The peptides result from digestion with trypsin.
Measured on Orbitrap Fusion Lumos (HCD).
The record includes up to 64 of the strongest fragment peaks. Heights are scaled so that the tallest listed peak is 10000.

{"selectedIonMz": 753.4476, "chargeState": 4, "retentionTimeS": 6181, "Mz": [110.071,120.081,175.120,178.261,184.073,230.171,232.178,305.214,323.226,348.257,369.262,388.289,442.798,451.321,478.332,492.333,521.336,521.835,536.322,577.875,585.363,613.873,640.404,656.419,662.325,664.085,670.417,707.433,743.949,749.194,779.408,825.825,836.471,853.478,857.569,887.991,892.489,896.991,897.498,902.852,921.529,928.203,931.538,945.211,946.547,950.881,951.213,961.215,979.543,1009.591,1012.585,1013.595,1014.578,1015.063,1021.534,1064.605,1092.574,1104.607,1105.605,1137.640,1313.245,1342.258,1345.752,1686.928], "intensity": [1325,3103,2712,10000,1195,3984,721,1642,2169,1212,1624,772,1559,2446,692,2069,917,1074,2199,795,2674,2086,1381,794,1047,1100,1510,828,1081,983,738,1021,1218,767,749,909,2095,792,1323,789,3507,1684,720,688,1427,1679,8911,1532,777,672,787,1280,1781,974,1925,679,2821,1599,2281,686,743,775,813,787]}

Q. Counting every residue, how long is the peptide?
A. 18 residues.

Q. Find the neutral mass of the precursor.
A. Mass (neutral) 3009.761 Da, computed as (m/z − 1.00728) × 4.

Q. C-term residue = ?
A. Residue: arginine (R).

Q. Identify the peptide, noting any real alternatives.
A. (tmtpro)-K(tmtpro)FVADGIFK(tmtpro)AELNEFLTR
Match probability: 99%

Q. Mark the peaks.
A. 175.120 (y1), 536.322 (y4), 779.408 (y6), 892.489 (y7), 1021.534 (y8), 1092.574 (y9), 836.471 (y11^2+), 921.529 (y13^2+), 1137.640 (y17^2+), 369.262 (b1^2+), 442.798 (b2^2+), 492.333 (b3^2+), 585.363 (b5^2+), 613.873 (b6^2+), 670.417 (b7^2+), 743.949 (b8^2+), 640.404 (b9^3+), 664.085 (b10^3+), 825.825 (b14^3+), 749.194 (parent-NH3^4+), 120.081 (immonium F), 305.214 (cleaved tag)

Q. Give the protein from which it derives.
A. Small ribosomal subunit protein uS3 (Rps3, P62908), residues 10 to 27.

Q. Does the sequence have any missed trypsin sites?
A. 2, namely after K1 and K9.

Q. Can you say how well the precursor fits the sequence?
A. m/z (calc) = 753.4441; error = +4.6 ppm.

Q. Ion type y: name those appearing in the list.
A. y1, y4, y6, y7, y8, y9, y11, y13 and y17.